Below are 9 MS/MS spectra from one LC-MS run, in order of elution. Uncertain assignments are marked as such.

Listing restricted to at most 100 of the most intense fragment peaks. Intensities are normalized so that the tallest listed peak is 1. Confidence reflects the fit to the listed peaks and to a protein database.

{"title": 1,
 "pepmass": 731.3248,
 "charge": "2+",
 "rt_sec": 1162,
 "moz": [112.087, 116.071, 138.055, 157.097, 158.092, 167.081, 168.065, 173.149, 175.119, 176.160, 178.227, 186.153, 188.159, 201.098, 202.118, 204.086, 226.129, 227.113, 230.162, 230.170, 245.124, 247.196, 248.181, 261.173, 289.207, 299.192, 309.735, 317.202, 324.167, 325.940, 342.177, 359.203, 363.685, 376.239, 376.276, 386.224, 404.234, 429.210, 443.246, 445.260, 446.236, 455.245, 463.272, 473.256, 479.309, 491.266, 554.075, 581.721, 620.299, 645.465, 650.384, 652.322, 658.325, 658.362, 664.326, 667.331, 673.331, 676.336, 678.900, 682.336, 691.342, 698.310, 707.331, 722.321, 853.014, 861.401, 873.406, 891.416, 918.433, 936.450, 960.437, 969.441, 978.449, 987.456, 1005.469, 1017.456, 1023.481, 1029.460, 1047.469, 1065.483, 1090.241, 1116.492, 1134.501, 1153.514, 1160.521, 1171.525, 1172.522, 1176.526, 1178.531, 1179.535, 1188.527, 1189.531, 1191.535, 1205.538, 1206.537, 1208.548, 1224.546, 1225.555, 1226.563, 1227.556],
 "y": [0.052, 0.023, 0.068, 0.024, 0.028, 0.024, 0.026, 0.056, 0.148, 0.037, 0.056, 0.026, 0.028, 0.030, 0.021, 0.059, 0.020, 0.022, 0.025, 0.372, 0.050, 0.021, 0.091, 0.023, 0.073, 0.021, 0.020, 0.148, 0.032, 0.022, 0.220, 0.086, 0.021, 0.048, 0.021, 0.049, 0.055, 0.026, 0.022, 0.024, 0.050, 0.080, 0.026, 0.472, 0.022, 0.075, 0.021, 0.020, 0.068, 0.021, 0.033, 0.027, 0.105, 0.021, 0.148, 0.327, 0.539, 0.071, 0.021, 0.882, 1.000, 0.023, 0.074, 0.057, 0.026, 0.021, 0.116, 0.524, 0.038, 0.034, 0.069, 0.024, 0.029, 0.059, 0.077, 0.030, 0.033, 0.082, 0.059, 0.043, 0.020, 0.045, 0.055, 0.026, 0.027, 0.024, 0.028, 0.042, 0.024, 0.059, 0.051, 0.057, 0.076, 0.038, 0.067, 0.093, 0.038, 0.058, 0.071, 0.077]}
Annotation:
- 682.336: precursor-H3PO4(2+)
- 891.416: y9
- 473.256: b3-H3PO4
- 230.170: whole tag
- 342.177: y3-NH3
- 175.119: y1
- 317.202: b1
- 873.406: y9-H2O
- 359.203: y3
- 1005.469: b9-H3PO4
- 707.331: y7
- 289.207: a1
- 960.437: y10-H3PO4
- 620.299: y6
- 1047.469: y11-H3PO4
- 722.321: precursor-H2O(2+)
- 404.234: b2
- 112.087: R-NH3 immonium
- 446.236: y4
- 245.124: y2-NH3
- 386.224: b2-H2O
- 376.239: a2
- 918.433: b8-H3PO4
- 158.092: y1-NH3
- 429.210: y4-NH3
Potential peptides:
#1 (tmt)-SSS(ph)PSSSSSPSR, 0.95
Modifications: a TMT 6/10/11-plex tag on the N-terminus and phosphorylation on S3; Elemental formula: C51[13C]4H94N16[15N]O27P; Mass error: +0.2 ppm; Cleavages seen: 8 of 11; Order taken from the database: P4-S5, P10-S11

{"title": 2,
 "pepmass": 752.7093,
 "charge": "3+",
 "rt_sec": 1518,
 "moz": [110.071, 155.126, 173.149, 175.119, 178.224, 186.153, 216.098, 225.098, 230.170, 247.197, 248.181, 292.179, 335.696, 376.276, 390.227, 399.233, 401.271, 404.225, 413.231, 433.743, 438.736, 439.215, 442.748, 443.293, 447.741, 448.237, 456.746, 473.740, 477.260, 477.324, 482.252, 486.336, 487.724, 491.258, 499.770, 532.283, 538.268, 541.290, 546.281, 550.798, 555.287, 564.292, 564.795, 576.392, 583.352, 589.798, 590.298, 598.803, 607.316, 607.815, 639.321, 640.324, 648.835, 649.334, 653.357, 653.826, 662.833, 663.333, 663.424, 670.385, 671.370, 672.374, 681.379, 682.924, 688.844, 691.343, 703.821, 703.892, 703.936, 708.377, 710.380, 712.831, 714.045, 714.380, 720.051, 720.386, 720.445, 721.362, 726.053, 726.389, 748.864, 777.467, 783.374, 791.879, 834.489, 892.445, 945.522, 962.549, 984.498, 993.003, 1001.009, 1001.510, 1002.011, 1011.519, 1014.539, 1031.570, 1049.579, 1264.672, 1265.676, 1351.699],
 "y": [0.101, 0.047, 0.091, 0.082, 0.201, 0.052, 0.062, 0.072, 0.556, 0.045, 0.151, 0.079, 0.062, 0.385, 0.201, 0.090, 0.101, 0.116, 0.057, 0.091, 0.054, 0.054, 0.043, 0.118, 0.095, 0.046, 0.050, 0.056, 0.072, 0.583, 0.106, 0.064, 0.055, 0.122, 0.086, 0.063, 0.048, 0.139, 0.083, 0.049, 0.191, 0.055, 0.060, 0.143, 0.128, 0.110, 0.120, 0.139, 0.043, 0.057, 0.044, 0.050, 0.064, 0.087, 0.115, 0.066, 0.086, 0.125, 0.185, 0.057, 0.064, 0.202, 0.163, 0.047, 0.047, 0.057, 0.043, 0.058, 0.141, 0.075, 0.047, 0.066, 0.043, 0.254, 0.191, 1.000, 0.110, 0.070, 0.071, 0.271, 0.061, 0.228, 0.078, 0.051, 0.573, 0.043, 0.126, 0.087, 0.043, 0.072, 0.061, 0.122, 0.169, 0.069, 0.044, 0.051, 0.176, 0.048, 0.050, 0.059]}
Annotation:
- 477.324: y2
- 834.489: y7
- 230.170: whole tag
- 376.276: y1
- 777.467: y6
- 555.287: b9-H3PO4(2+)
- 720.051: precursor-H3PO4(3+)
- 663.424: y4
- 1049.579: y9
- 576.392: y3
- 598.803: b10-H3PO4(2+)
- 583.352: b4-H3PO4
- 945.522: y8-NH3
- 663.333: b11-H3PO4(2+) iso1
- 491.258: b8-H3PO4(2+)
- 443.293: b2
- 404.225: b6-H3PO4(2+)
- 720.445: y5
- 110.071: H immonium
- 447.741: b7-H3PO4(2+)
- 962.549: y8
- 662.833: b11-H3PO4(2+)
- 292.179: b4-H3PO4(2+)
- 486.336: a3
- 335.696: b5-H3PO4(2+)
- 1351.699: y12
- 670.385: b5-H3PO4
- 691.343: b12-H3PO4(2+)
- 487.724: b7-H2O(2+)
- 791.879: b15-H3PO4(2+)
- 1031.570: y9-H2O
- 1265.676: y11 iso1
- 1264.672: y11
Potential peptides:
#1 (tmt)-GRAS(ph)SHSSQSQGGGSVTK(tmt), 0.90
#2 (tmt)-GRASS(ph)HSSQSQGGGSVTK(tmt), 0.05
The site of the modification is ambiguous.
Modifications: a TMT 6/10/11-plex tag on the N-terminus, phosphorylation on S4 and a TMT 6/10/11-plex tag on K18; Elemental formula: C82[13C]8H153N28[15N]2O35P; Mass error: -0.0 ppm; Cleavages seen: 12 of 17; Order taken from the database: G1-R2, A3-H6, S8-Q9

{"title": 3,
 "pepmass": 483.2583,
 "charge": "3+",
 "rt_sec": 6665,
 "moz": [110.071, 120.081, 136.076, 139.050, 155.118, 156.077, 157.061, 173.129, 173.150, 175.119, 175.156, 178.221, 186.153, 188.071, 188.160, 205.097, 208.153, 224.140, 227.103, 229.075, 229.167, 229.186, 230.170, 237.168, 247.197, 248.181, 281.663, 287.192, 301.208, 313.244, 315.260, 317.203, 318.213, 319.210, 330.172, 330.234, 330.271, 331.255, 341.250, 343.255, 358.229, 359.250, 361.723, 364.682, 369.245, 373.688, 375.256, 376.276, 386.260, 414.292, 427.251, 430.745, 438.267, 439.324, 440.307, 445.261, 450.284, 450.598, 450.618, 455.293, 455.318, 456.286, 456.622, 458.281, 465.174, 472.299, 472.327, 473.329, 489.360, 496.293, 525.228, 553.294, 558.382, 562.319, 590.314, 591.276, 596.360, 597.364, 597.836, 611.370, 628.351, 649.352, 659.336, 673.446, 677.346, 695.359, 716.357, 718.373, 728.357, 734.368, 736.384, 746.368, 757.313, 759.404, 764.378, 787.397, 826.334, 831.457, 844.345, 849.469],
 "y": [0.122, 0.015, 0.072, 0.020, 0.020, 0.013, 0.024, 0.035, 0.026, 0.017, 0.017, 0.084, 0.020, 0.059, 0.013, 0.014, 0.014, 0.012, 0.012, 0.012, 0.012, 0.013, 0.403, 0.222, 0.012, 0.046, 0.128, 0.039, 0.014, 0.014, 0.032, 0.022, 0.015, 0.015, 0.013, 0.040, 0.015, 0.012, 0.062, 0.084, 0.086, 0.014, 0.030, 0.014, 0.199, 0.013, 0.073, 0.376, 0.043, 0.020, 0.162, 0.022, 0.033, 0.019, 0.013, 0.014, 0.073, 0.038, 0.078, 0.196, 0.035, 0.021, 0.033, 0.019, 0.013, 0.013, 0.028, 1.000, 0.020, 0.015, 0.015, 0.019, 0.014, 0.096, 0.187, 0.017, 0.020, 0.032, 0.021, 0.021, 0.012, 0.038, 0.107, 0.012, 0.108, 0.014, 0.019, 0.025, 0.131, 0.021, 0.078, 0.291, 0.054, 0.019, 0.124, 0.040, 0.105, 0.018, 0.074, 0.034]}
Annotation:
- 473.329: y2
- 230.170: whole tag
- 376.276: y1
- 237.168: y2(2+)
- 590.314: b4-H3PO4
- 427.251: b3-H3PO4
- 764.378: b6-H3PO4
- 677.346: b5-H3PO4
- 358.229: b2
- 844.345: b6-H2O
- 136.076: Y immonium
- 757.313: b5-H2O
- 330.234: a2
- 287.192: b1
- 450.598: precursor-H3PO4(3+)
- 455.318: y2-H2O
- 525.228: b3
- 359.250: y1-NH3
- 673.446: y4
Potential peptides:
#1 (tmt)-GAS(ph)YSSIPK(tmt), 0.98
Modifications: a TMT 6/10/11-plex tag on the N-terminus, phosphorylation on S3 and a TMT 6/10/11-plex tag on K9; Elemental formula: C56[13C]8H105N12[15N]2O21P; Mass error: +0.4 ppm; Cleavages seen: 6 of 8; Order taken from the database: Y4-S5, S6-I7

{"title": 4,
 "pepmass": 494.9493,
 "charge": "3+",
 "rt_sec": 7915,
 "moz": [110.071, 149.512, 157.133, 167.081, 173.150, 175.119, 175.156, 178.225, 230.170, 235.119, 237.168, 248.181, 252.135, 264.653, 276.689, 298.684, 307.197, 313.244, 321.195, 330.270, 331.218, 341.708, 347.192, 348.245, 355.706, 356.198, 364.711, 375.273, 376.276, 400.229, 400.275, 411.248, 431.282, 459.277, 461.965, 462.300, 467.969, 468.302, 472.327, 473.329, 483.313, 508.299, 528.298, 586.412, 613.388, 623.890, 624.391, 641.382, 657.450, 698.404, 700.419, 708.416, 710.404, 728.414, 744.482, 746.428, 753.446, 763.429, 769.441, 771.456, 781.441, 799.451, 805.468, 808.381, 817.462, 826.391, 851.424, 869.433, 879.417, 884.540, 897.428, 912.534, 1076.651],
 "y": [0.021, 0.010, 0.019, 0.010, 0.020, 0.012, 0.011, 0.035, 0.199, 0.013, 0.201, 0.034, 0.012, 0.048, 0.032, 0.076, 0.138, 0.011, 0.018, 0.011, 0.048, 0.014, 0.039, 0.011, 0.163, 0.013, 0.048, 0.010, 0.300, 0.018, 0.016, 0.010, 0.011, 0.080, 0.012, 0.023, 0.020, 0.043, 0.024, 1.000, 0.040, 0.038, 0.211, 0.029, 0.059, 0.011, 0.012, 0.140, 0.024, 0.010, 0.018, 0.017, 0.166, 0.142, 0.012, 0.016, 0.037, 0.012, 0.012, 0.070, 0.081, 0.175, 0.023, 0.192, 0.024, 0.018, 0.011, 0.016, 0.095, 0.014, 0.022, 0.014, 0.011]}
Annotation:
- 473.329: y2
- 376.276: y1
- 528.298: b3-H3PO4
- 237.168: y2(2+)
- 230.170: whole tag
- 808.381: b5-H2O
- 799.451: b6-H3PO4
- 728.414: b5-H3PO4
- 641.382: b4-H3PO4
- 879.417: b6-H2O
- 459.277: b2
- 331.218: b1
- 586.412: y3
- 657.450: y4
- 897.428: b6
- 826.391: b5
- 869.433: a6
- 912.534: b7-H3PO4
- 744.482: y5
- 431.282: a2
Potential peptides:
#1 (tmt)-TQS(ph)LSALPK(tmt), 0.99
Modifications: a TMT 6/10/11-plex tag on the N-terminus, phosphorylation on S3 and a TMT 6/10/11-plex tag on K9; Elemental formula: C57[13C]8H114N13[15N]2O21P; Mass error: +0.0 ppm; Cleavages seen: 7 of 8; Order taken from the database: S3-L4

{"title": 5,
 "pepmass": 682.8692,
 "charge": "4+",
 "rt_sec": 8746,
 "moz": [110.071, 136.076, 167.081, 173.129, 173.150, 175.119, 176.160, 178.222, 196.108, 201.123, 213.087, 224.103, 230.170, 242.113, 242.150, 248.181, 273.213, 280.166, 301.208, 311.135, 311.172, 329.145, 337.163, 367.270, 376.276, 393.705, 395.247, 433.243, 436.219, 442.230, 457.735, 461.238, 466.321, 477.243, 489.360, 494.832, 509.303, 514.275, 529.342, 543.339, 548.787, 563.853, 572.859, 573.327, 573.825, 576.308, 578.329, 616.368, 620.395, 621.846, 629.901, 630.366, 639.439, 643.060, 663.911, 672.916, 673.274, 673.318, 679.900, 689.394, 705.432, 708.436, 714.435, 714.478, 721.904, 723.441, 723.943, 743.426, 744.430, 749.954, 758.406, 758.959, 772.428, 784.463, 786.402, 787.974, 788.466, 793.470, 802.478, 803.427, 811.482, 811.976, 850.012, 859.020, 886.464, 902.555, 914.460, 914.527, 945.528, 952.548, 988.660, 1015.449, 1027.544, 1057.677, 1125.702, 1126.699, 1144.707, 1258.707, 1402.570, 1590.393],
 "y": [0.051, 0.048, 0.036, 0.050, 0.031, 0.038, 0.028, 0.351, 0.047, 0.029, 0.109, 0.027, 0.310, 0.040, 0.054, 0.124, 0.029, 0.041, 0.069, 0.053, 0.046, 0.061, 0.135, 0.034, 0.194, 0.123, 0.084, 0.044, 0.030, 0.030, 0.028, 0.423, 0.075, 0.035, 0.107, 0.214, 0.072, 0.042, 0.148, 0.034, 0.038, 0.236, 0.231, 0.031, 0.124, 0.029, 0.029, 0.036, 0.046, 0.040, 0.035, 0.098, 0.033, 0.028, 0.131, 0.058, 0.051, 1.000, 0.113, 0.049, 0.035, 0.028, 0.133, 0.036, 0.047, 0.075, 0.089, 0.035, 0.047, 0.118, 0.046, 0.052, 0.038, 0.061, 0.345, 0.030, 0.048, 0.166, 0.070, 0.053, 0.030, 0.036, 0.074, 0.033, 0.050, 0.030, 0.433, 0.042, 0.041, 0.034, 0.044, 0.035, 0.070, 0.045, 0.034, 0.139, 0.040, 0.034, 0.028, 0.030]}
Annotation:
- 673.318: b4
- 914.460: b6
- 461.238: b2
- 786.402: b5
- 230.170: whole tag
- 572.859: y7-H3PO4(2+)
- 494.832: y5(2+)
- 376.276: y1
- 529.342: y6-H3PO4(2+)
- 213.087: int(PD)
- 723.943: y10-H3PO4(2+) iso1
- 723.441: y10-H3PO4(2+)
- 466.321: y4(2+)
- 1027.544: b7
- 802.478: y12-H3PO4(2+)
- 301.208: b1
- 672.916: y9-H3PO4(2+)
- 242.150: int(LQ)
- 758.959: y11-H3PO4(2+)
- 173.129: int(LS-CO)
- 886.464: a6
- 721.904: y9(2+)
- 758.406: a5
- 1057.677: y6-H3PO4
- 433.243: a2
- 988.660: y5
- 621.846: y7(2+)
- 1144.707: y7-H3PO4
- 772.428: y10(2+)
- 367.270: y2(2+)
- 859.020: y13-H3PO4(2+)
- 578.329: y6(2+)
- 273.213: a1
- 201.123: int(LS)
Potential peptides:
#1 (tmt)-AC(cam)PDLQLSATSISS(ph)GPTK(tmt)K(tmt), 0.99
Modifications: a TMT 6/10/11-plex tag on the N-terminus, carbamidomethylation on C2, phosphorylation on S14, a TMT 6/10/11-plex tag on K18 and a TMT 6/10/11-plex tag on K19; Elemental formula: C106[13C]12H202N26[15N]3O39PS; Mass error: -0.4 ppm; Cleavages seen: 14 of 18; Order taken from the database: P3-D4, S8-A9, S11-I12, P16-T17
Apparently also in the isolation window: (tmt)-K(tmt)SDIDEIVLVGGSTR, charge 3, m/z 683.07; its peaks: y1 175.119, y5 477.243, y6 576.308, y7 689.394, y8 788.466, y12 1258.707

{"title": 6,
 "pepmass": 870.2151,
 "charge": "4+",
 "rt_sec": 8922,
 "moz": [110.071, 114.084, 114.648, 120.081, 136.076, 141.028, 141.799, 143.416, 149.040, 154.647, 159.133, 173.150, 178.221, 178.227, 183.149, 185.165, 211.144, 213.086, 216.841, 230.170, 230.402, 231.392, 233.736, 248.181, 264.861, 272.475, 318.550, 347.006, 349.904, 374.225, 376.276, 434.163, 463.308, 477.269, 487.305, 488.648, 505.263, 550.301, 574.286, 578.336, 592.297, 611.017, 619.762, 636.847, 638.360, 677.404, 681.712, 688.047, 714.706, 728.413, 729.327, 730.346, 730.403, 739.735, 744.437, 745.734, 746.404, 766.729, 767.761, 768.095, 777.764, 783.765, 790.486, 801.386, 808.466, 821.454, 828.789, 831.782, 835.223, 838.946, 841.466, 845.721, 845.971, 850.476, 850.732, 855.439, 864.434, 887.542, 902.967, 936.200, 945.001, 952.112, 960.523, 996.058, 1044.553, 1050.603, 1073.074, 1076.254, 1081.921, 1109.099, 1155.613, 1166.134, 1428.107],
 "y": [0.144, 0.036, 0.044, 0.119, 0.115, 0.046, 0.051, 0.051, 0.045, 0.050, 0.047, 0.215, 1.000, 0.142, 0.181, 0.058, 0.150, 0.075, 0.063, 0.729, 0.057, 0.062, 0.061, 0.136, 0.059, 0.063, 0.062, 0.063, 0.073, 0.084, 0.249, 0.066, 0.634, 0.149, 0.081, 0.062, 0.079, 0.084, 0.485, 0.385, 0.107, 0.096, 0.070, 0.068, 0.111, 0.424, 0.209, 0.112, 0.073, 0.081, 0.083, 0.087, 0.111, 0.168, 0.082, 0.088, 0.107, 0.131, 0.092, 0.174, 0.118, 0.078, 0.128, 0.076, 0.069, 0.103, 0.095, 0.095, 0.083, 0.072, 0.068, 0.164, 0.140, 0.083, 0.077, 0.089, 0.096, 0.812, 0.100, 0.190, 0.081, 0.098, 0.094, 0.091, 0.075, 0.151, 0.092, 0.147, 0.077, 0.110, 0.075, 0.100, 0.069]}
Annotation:
- 887.542: y6
- 230.170: whole tag
- 463.308: y2
- 574.286: b4-H2O
- 677.404: y4
- 578.336: y3
- 376.276: y1
- 845.721: precursor-H3PO4(4+)
- 1050.603: y7
- 477.269: a3
- 845.971: precursor-H3PO4(4+) iso1
- 790.486: y5
- 136.076: Y immonium
- 1109.099: b15-H3PO4(2+)
- 746.404: b10(2+)
- 592.297: b4
- 864.434: b17(3+)
- 374.225: b2
- 505.263: b3
- 1044.553: y14(2+)
Potential peptides:
#1 (tmt)-SGMSPEQSK(tmt)TK(tmt)PDS(ph)SIYPLVDSK(tmt), 0.35
#2 (tmt)-SGMSPEQSK(tmt)TK(tmt)PDSS(ph)IYPLVDSK(tmt), 0.25
#3 (tmt)-SGMS(ph)PEQSK(tmt)TK(tmt)PDSSIYPLVDSK(tmt), 0.20
#4 (tmt)-SGMSPEQS(ph)K(tmt)TK(tmt)PDSSIYPLVDSK(tmt), 0.10
The site of the modification is ambiguous.

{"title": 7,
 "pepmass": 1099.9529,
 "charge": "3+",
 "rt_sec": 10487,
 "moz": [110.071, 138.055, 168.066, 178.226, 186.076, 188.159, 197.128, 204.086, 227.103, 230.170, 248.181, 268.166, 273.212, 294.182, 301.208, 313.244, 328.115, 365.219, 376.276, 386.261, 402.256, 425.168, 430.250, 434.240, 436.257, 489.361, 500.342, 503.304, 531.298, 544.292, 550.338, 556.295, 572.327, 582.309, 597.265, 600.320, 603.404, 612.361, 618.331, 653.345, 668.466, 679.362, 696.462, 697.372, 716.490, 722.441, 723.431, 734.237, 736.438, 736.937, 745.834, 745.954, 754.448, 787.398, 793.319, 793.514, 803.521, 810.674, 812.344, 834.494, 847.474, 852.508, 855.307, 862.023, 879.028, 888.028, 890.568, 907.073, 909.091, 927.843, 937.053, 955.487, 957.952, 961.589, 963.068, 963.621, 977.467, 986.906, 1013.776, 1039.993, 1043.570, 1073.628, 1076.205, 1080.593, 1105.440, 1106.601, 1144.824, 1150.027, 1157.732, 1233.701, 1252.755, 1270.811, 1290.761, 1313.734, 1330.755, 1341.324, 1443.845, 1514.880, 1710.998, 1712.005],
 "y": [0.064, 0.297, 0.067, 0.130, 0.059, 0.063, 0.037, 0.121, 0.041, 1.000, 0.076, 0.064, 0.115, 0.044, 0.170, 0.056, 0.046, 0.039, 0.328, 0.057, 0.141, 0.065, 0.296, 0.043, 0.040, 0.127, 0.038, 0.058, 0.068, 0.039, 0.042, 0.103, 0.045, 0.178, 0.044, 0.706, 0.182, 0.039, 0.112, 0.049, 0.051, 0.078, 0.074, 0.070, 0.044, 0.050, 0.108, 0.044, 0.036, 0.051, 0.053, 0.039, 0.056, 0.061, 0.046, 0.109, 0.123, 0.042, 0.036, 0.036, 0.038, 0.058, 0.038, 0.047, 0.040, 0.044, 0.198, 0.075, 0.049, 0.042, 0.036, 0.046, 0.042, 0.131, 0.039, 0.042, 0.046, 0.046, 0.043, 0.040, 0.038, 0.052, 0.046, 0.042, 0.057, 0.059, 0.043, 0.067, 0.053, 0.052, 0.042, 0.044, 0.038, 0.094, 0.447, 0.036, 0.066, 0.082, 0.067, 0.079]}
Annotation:
- 230.170: whole tag
- 600.320: b4-H3PO4
- 1330.755: y11
- 376.276: y1
- 430.250: b2
- 603.404: y3
- 301.208: b1
- 961.589: y7
- 489.361: y2
- 803.521: y5
- 273.212: a1
- 793.514: int(PPVAAK(tmt))
- 1313.734: y11-NH3
- 1514.880: y13
- 1712.005: y15 iso1
- 696.462: int(PVAAK(tmt))
- 697.372: b5-H3PO4
- 531.298: b3
- 1710.998: y15
- 1443.845: y12
- 268.166: int(PVA)
- 503.304: a3
- 1233.701: y10
- 294.182: int(PPV)
- 716.490: y4
- 879.028: b14-H3PO4(2+)
- 436.257: int(PPVAA)
- 365.219: int(PPVA)
- 500.342: int(AAK(tmt))
Potential peptides:
#1 (tmt)-AETS(ph)PPPVAAK(tmt)PVALPGSQGTSLNLK(tmt), 0.99
Modifications: a TMT 6/10/11-plex tag on the N-terminus, phosphorylation on S4, a TMT 6/10/11-plex tag on K11 and a TMT 6/10/11-plex tag on K26; Elemental formula: C136[13C]12H249N33[15N]3O45P; Mass error: +0.5 ppm; Cleavages seen: 14 of 25; Order taken from the database: S4-K11, P12-V13, G17-Q19, G20-T21

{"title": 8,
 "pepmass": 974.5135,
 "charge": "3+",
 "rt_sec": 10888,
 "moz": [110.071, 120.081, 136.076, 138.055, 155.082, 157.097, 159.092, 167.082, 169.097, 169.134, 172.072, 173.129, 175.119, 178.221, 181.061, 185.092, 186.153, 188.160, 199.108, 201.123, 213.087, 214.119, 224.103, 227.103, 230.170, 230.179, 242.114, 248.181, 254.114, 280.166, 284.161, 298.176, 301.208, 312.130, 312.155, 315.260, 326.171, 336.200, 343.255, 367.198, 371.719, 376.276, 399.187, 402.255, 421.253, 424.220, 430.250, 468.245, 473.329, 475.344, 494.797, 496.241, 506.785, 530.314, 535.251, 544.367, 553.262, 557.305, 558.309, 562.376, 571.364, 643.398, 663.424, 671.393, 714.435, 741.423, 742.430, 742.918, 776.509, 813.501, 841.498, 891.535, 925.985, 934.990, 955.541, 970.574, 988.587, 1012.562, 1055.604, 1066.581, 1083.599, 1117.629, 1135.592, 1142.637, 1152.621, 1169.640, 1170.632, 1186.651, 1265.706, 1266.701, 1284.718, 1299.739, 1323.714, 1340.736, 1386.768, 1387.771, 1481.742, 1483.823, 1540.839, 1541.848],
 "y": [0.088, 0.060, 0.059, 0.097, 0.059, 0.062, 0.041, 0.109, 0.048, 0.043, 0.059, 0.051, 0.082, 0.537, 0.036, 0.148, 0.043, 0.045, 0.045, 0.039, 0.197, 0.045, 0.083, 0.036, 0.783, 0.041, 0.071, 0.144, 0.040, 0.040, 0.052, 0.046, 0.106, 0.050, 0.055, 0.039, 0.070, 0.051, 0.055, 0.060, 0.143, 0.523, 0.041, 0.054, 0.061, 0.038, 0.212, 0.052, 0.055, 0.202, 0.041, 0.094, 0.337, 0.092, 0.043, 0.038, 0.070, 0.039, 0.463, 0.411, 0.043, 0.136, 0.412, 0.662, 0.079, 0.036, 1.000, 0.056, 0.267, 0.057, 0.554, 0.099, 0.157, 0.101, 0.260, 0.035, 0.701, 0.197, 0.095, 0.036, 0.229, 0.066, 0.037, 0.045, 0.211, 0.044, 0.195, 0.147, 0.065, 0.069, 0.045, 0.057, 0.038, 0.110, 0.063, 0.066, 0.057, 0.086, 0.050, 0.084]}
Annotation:
- 742.430: b5
- 230.170: whole tag
- 988.587: y7
- 671.393: b4
- 841.498: b6
- 376.276: y1
- 558.309: b3
- 663.424: y4
- 562.376: y3
- 776.509: y5
- 955.541: b7
- 1083.599: b9
- 430.250: b2
- 1152.621: b10-H2O
- 475.344: y2
- 1012.562: b8
- 213.087: int(PD)
- 1170.632: b10
- 185.092: int(PS)
- 1186.651: y9-H3PO4
- 643.398: a4
- 1340.736: b12
- 167.082: int(PS-H2O)
- 301.208: b1
- 891.535: y6
- 1055.604: a9
- 530.314: a3
- 1483.823: y12-H3PO4
- 1541.848: y13-H3PO4 iso1
- 224.103: int(GPS-H2O)
- 714.435: a5
- 242.114: int(GPS)
- 326.171: int(PDL)
- 1266.701: b11-H2O iso1
- 1117.629: y8
- 1387.771: y11-H3PO4 iso1
- 1265.706: b11-H2O
- 1386.768: y11-H3PO4
- 157.097: int(PS-CO)
- 155.082: int(GP)
- 172.072: int(NG)
- 1299.739: y10-H3PO4
- 813.501: a6
- 402.255: a2
- 173.129: int(SL-CO)
- 1540.839: y13-H3PO4
- 298.176: int(PSI)
- 214.119: int(VN)
- 1142.637: a10
- 199.108: int(EP-CO)
- 494.797: y7(2+)
- 280.166: int(PSI-H2O)
- 201.123: int(SL)
- 544.367: y3-H2O
- 1323.714: b12-NH3
- 227.103: int(EP)
- 1066.581: b9-NH3
- 970.574: y7-H2O
Potential peptides:
#1 (tmt)-AEQLAVNGASLGPSIS(ph)EPDLTSVK(tmt), 0.95
Modifications: a TMT 6/10/11-plex tag on the N-terminus, phosphorylation on S16 and a TMT 6/10/11-plex tag on K24; Elemental formula: C118[13C]8H212N29[15N]2O45P; Mass error: -0.5 ppm; Cleavages seen: 19 of 23; Order taken from the database: L11-G12, P13-S16

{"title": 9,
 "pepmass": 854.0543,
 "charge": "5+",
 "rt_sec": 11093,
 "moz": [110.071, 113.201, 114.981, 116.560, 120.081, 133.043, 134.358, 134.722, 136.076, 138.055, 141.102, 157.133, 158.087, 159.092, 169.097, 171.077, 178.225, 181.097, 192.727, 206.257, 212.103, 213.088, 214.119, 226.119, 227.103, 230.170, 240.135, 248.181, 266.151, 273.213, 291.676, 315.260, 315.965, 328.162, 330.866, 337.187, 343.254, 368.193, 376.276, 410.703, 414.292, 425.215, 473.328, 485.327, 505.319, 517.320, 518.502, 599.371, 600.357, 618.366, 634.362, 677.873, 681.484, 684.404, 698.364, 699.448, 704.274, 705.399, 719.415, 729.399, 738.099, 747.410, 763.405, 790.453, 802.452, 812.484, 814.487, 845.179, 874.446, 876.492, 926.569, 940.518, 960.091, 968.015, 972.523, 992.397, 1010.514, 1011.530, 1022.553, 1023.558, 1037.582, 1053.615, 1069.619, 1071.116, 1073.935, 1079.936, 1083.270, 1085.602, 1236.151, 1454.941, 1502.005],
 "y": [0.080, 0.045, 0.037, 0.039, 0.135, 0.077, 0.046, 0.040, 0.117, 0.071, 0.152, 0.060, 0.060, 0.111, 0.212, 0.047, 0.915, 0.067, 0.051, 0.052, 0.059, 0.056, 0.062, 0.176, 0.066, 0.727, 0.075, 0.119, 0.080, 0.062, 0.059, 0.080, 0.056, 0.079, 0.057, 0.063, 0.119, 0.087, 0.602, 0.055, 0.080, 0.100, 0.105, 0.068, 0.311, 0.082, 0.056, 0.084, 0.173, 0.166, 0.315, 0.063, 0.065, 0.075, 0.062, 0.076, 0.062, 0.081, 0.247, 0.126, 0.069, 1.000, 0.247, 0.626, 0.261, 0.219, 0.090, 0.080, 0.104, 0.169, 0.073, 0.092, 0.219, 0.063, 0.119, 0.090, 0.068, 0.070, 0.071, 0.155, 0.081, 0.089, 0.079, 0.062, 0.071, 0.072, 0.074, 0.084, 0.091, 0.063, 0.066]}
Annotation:
- 747.410: b5
- 230.170: whole tag
- 376.276: y1
- 634.362: y3
- 505.319: y2
- 763.405: y4
- 719.415: a5
- 226.119: int(PAG)
- 600.357: b4-H2O
- 876.492: y5
- 618.366: b4
- 1023.558: y6
- 120.081: F immonium
- 729.399: b5-H2O
- 343.254: b1
- 972.523: b8
- 517.320: b3
- 315.260: a1
- 681.484: int(PLK(tmt)I)
Potential peptides:
#1 (tmt)-LSSTEPAGSTESEMTK(tmt)SS(ph)PLK(tmt)ITLFLEEEK(tmt), 0.30
#2 (tmt)-LSSTEPAGS(ph)TESEMTK(tmt)SSPLK(tmt)ITLFLEEEK(tmt), 0.15
#3 (tmt)-LSSTEPAGSTES(ph)EMTK(tmt)SSPLK(tmt)ITLFLEEEK(tmt), 0.10
#4 (tmt)-LSSTEPAGSTESEMTK(tmt)SSPLK(tmt)IT(ph)LFLEEEK(tmt), 0.10
The site of the modification is ambiguous.

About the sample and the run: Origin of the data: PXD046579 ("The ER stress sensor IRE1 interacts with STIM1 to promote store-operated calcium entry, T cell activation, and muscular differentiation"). Taxon: Mus musculus. Sample conditions: strain: mouse embryonic fibroblasts; material: cells; medium: 25 mM glucose medium; extract: Fe-NTA phosphopeptide enrichment; mixed genotypes: IRE1 knockout and IRE1 knockout with IRE1-HA re-expression. Digestion was done with trypsin. Acquisition details: instrument Orbitrap Fusion Lumos, fragmentation HCD.